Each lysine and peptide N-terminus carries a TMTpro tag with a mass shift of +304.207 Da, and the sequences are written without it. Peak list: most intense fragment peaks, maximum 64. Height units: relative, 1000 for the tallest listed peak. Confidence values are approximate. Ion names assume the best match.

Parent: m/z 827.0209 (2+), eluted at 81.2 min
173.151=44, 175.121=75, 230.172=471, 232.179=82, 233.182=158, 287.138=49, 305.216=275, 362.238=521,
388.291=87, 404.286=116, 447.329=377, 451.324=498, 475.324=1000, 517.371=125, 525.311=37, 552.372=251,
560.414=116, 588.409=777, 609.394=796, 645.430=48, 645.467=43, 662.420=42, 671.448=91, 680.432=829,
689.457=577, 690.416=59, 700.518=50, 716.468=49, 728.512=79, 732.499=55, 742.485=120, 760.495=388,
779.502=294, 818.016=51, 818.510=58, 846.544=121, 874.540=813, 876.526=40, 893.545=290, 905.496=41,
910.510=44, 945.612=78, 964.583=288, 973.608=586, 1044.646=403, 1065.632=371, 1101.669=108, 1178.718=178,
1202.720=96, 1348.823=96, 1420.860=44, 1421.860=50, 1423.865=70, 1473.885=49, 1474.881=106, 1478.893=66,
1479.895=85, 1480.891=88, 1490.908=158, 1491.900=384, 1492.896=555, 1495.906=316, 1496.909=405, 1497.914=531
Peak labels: 287.14 internal-TAN, 305.22 tag ion, 362.24 b1, 447.33 a2, 451.32 y1, 475.32 b2, 552.37 y2, 560.41 a3, 588.41 b3, 609.39 y3, 662.42 y4-H2O, 671.45 b4-H2O, 680.43 y4, 689.46 b4, 732.50 a5, 742.49 b5-H2O, 760.50 b5, 779.50 y5, 818.02 precursor-H2O^2, 818.51 precursor-NH3^2, 846.54 a6, 874.54 b6, 876.53 y6-NH3, 893.55 y6, 945.61 a7, 964.58 y7, 973.61 b7, 1044.65 b8, 1065.63 y8, 1101.67 b9, 1178.72 y9, 1202.72 b10
Likeliest peptide: GIITANVAGTK
Estimated probability: 0.99
Mods: only the fixed ones
Molecular formula: C61[13C]14H131N15[15N]4O21
Explained intensity: 70%
Backbone bonds with an ion: 10 of 10
From protein: Tubulin polyglutamylase TTLL7 (Ttll7, A4Q9F0)
Residues whose order the peaks leave open: none

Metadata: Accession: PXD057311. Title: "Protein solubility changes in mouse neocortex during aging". Sample from Mus musculus. Recorded for this sample: run type: fraction series; material: neocortex; fraction: basic pH fraction 20. Enzyme: trypsin. Spectra were recorded on Orbitrap Exploris 480 using HCD fragmentation.